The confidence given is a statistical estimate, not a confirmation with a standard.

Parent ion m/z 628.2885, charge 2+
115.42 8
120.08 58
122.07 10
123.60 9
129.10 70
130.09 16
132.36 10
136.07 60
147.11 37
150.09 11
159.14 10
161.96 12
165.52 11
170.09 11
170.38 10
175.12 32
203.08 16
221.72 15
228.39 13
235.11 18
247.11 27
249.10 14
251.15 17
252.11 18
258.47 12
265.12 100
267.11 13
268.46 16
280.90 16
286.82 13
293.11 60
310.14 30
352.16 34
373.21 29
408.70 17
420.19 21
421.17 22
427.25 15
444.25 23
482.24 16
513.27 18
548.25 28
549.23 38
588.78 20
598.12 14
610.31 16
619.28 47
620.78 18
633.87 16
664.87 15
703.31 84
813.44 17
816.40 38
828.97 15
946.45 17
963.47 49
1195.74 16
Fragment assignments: 147.11 (y1+ +K), 310.14 (y2+ +M(diox)), 703.31 (y5+ +HQQ), 352.16 (y5++), 816.40 (y6+ +L), 408.70 (y6++), 963.47 (y7+ +F), 482.24 (y7++), 293.11 (b2+ +EY), 946.45 (b7+), 129.10 (y1-H2O+), 130.09 (y1-NH3+), 420.19 (y3-H2O+), 421.17 (y3-NH3+), 548.25 (y4-H2O+), 549.23 (y4-NH3+), 265.12 (a2+), 619.28 (prec-H2O++), 251.15 (internal LH), 120.08 (imm. F), 136.07 (imm. Y)
Leading candidate: EYFLHQQM(diox)K
Certainty: 90%
Matched intensity: 61% | Bond coverage: 5 of 8 | Source protein: Lon protease (lon, A5FG89) | Protein positions: 262-270 | Measured neutral mass: 1254.562 Da | Order not shown by the fragments: E1-Y2, H5-Q7

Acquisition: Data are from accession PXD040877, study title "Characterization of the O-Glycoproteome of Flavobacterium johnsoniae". Source species: Flavobacterium johnsoniae UW101. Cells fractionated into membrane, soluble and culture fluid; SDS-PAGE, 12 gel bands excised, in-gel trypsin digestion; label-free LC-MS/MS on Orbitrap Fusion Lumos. Sample conditions: strain: UW101; material: soluble fraction; extract: SDS-PAGE gel bands, trypsin digest. Cleavage enzyme: trypsin. The instrument was Orbitrap Fusion Lumos.